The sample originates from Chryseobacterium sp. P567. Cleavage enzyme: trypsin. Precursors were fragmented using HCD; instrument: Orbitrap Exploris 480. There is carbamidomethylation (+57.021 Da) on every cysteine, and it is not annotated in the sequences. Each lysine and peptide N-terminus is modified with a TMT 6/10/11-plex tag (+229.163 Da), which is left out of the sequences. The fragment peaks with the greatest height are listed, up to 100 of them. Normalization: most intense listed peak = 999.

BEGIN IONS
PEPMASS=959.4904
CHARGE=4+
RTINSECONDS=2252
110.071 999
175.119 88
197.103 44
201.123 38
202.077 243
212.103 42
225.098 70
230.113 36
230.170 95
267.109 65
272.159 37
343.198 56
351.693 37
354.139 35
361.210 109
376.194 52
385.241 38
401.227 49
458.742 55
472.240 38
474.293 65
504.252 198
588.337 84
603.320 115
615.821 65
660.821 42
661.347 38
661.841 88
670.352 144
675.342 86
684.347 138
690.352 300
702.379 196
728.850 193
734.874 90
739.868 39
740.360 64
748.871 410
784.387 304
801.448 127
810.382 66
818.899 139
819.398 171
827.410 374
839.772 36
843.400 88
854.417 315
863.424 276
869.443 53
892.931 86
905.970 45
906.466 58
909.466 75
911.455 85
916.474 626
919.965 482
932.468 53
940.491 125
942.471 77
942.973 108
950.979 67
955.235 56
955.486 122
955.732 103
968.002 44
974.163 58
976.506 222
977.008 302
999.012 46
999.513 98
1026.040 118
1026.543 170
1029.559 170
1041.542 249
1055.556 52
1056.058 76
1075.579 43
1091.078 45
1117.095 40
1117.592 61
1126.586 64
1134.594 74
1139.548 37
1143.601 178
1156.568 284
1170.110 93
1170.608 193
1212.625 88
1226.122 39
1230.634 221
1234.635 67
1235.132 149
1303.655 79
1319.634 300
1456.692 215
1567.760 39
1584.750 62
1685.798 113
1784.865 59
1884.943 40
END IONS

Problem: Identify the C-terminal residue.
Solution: R = arginine.

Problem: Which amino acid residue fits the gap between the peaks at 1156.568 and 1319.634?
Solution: Spacing 163.066 -> tyrosine (Y), residue mass 163.063.

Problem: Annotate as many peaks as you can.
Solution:
mz,ion
110.071,Imm-H
175.119,y1
197.103,internal-SH-CO
201.123,internal-VT
212.103,internal-TQ-H2O
225.098,internal-SH
230.113,internal-TQ
230.170,tag ion
267.109,internal-HE
272.159,internal-SAL
343.198,internal-ASAL
354.139,internal-SHE
361.210,b1
376.194,y3
385.241,internal-SALI
474.293,b2
504.252,y5
588.337,b3
603.320,y6
675.342,b10-H2O++
684.347,b10++
690.352,y7
702.379,b4
728.850,y13++
739.868,b11-H2O++
740.360,b11-NH3++
748.871,b11++
784.387,b12++
801.448,b5
810.382,y8-NH3
818.899,b13-H2O++
819.398,b13-NH3++
827.410,y8
843.400,y15++
854.417,b14-H2O++
863.424,b14++
869.443,y32++++
892.931,y16++
911.455,b15-NH3++
916.474,b6
919.965,b15++
940.491,y9
942.471,y17++
942.973,y17++ M+1
955.235,precursor-NH3++++
955.486,precursor-NH3++++ M+1
955.732,precursor-NH3++++ M+2
968.002,b16-NH3++
976.506,b16++
977.008,b16++ M+1
999.012,y18++
999.513,y18++ M+1
1026.040,b17++
1026.543,b17++ M+1
1029.559,b7
1041.542,y10
1055.556,y19++
1056.058,y19++ M+1
1075.579,b18++
1091.078,y20++
1117.095,b19-H2O++
1117.592,b19-NH3++
1134.594,y21++
1139.548,y11-NH3
1143.601,b8
1156.568,y11
1170.110,y22++
1170.608,y22++ M+1
1212.625,b9-H2O
1226.122,y23-NH3++
1230.634,b9
1234.635,y23++
1235.132,y23++ M+1
1319.634,y12
1456.692,y13
1567.760,b12
1584.750,y14
1685.798,y15
1784.865,y16

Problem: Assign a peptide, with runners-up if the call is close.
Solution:
1. MLNNVDINSHEASALIVVTQHYDTLHSVGASNR (99%)